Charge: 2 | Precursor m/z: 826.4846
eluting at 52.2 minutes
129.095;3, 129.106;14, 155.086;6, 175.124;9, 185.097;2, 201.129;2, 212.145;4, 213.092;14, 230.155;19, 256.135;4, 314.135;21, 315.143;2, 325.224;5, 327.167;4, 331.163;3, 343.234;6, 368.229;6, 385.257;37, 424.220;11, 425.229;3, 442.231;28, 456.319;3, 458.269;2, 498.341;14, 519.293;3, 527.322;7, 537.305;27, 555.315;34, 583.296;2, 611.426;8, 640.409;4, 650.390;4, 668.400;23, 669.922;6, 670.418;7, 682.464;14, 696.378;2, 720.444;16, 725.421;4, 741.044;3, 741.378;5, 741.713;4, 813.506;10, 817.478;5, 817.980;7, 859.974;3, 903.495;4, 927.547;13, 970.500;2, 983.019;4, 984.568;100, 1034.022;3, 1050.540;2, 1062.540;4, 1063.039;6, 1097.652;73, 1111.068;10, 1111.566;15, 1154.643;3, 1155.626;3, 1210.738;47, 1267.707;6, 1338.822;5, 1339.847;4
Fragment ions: 984.568 = y9, 1097.652 = y10, 1210.738 = y11, 385.257 = y3, 555.315 = b5, 442.231 = b4, 537.305 = b5-H2O, 668.400 = b6, 314.135 = b3, 720.444 = y13 2+, 498.341 = y4, 682.464 = y6, 927.547 = y8, 424.220 = b4-H2O, 813.506 = y7, 611.426 = y5, 817.980 = parent-H2O 2+ M+1, 527.322 = a5, 670.418 = y12 2+ M+1, 368.229 = y3-NH3, 1267.707 = b12, 343.234 = int. TKL, 669.922 = y12 2+, 325.224 = int. TKL-H2O, 1338.822 = y12, 817.478 = parent-H2O 2+, 640.409 = a6, 650.390 = b6-H2O, 725.421 = b7, 456.319 = int. TKLI, 970.500 = b9
Candidates:
* PDTKLIGNMALLPIR - 0.99
Modifications: none
Chemical formula: C74H130N20O20S
Calculated monoisotopic mass: 1650.9491 Da
Cleavages seen: 11 of 14
Taxon: Homo sapiens
Stretches of unproven order: P1-D2, P13-R15

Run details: The biological source of the sample is Homo sapiens. The fragmentation method was HCD.